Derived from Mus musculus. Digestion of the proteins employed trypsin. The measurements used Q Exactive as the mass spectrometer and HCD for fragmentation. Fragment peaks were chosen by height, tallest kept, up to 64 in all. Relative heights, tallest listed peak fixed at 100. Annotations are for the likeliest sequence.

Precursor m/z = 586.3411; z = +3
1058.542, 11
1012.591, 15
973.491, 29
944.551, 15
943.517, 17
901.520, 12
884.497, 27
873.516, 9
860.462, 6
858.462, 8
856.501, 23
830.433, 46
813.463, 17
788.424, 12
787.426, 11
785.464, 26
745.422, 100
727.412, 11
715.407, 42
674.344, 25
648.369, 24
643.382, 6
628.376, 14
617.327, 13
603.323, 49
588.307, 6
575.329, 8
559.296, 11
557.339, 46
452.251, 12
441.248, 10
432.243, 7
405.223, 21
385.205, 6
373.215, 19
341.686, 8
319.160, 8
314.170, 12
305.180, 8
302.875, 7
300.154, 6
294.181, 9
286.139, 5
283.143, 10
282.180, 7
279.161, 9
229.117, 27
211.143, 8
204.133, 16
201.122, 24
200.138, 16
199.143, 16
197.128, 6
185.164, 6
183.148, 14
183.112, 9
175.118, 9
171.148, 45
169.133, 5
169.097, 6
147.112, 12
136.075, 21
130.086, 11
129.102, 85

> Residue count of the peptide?
Number of residues: 16.

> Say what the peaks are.
147.112: y1 +K, 204.133: y2 +G, 305.180: y3 +T, 452.251: y4 +F, 648.369: y6 +PV, 745.422: y7 +P, 373.215: y7++, 873.516: y8 +K, 944.551: y9 +A, 628.376: y12++ +TPI, 405.223: b3 +RTF, 603.323: b5 +PT, 813.463: b7 +PI, 884.497: b8 +A, 1012.591: b9 +K, 129.102: y1-H2O, 130.086: y1-NH3, 727.412: y7-H2O, 341.686: b6-H2O++, 575.329: a5, 785.464: a7, 856.501: a8, 282.180: PIA internal, 294.181: PPV internal, 441.248: PPVF internal

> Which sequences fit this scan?
RTFPTPIAKPPVFTGK, 0.99

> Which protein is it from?
Lipoamide acyltransferase component of branched-chain alpha-keto acid dehydrogenase complex, mitochondrial (Dbt, P53395), residues 235 to 250.

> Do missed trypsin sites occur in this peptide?
1 found, after R1.

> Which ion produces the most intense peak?
The identity of the m/z 745.422 peak is y7: the last 7 residues (PPVFTGK), charge 1+.